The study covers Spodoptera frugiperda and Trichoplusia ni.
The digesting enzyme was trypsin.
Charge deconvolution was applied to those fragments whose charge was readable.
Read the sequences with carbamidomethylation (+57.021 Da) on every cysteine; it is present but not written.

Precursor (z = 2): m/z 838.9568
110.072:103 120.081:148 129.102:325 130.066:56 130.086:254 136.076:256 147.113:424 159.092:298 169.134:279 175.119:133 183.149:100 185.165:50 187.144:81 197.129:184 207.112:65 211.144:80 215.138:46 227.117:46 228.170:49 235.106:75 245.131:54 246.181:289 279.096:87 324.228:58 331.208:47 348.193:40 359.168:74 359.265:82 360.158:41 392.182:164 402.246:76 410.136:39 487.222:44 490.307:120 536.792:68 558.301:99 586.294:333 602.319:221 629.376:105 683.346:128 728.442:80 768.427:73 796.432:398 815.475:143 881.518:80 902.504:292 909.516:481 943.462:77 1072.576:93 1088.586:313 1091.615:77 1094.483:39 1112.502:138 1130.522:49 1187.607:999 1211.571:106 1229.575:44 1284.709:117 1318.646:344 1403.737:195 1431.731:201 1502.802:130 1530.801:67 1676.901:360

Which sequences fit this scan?
SRDQVPILYDMLVK (99%)

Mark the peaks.
147.113 is y1, 246.181 is y2, 359.265 is y3, 490.307 is y4, 1091.615 is y9, 359.168 is b3, 487.222 is b4, 586.294 is b5, 683.346 is b6, 796.432 is b7, 909.516 is b8, 1072.576 is b9, 536.792 is b9(2+), 1187.607 is b10, 1318.646 is b11, 1431.731 is b12, 1530.801 is b13, 129.102 is y1-H2O, 130.086 is y1-NH3, 228.170 is y2-H2O, 227.117 is b2-NH3, 558.301 is a5, 881.518 is a8, 1403.737 is a12, 1502.802 is a13, 1676.901 is precursor, 169.134 is internal VP-CO, 183.149 is internal PI-CO, 197.129 is internal VP, 211.144 is internal PI, 245.131 is internal ML, 279.096 is internal YD, 324.228 is internal PIL, 360.158 is internal DML, 392.182 is internal LYD, 410.136 is internal YDM, 602.319 is internal PILYD, 136.076 is Imm-Y

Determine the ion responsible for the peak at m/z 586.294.
The peak at m/z 586.294 is assigned to b5, which represents the first 5 residues (SRDQV), charge 1+.

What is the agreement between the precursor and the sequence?
Calculated m/z: 838.9556; error: +1.4 ppm.

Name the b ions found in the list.
b3, b4, b5, b6, b7, b8, b9, b10, b11, b12 and b13.

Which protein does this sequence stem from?
RNA cytidine acetyltransferase (LOC118271275, A0A9R0DR79, Spodoptera frugiperda), residues 33 to 46 (not unique: other genes encoding it, 2).